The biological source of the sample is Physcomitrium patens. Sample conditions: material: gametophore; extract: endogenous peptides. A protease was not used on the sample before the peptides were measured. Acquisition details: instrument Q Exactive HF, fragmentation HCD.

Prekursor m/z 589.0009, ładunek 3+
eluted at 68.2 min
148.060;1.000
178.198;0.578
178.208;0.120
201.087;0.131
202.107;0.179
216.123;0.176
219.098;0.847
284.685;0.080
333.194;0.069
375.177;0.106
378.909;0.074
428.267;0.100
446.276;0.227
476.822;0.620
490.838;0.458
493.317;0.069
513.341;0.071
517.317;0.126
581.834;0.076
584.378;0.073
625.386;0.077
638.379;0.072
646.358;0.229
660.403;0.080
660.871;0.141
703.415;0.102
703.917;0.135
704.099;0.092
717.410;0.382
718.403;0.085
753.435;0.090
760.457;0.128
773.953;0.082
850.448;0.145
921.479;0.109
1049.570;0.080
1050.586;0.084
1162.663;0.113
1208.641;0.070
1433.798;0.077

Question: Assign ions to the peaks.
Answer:
- y1 +E, 148.060
- y2 +A, 219.098
- b3 +GFK, 333.194
- b4 +I, 446.276
- b5 +A, 517.317
- b6 +E, 646.358
- b8 +GF, 850.448
- b9 +A, 921.479
- b10 +K, 1049.570
- b11 +I, 1162.663
- b11 2+, 581.834
- b12 2+ +I, 638.379
- b14 +SA, 1433.798
- b14 2+, 717.410
- b15 2+ +I, 773.953
- y2-H2O, 201.087
- b4-H2O, 428.267

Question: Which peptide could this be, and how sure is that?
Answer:
- GFKIAEGFAKIISAIAE: 99%